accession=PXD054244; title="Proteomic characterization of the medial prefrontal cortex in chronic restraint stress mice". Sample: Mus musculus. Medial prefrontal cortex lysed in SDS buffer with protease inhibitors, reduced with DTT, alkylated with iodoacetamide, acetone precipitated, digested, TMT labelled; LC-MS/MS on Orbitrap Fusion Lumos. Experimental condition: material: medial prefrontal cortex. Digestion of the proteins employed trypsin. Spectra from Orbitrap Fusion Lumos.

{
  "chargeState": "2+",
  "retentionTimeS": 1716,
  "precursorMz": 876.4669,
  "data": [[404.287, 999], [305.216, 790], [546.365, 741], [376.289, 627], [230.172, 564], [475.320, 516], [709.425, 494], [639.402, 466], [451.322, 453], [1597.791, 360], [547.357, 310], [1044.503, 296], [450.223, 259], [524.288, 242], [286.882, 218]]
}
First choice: [TMTpro]-VAAYC[Carbamidomethyl]EDTSK[TMTpro]
Conf.: very high
PTMs: a TMTpro tag on the N-terminus, carbamidomethylation on C5 and a TMTpro tag on K10
Elemental formula: C63[13C]14H124N14[15N]4O25S
Mass error: +7.7 ppm
Matched intensity: 69%
Bond coverage: 6 of 9
Protein's organism: Mus musculus
Precursor neutral mass: 1750.919 Da
Peak identities:
| m/z | ion |
|---|---|
| 404.29 | b1 |
| 305.22 | tag ion |
| 546.37 | b3 |
| 376.29 | a1 |
| 475.32 | b2 |
| 709.43 | b4 |
| 639.40 | y3 |
| 451.32 | y1 |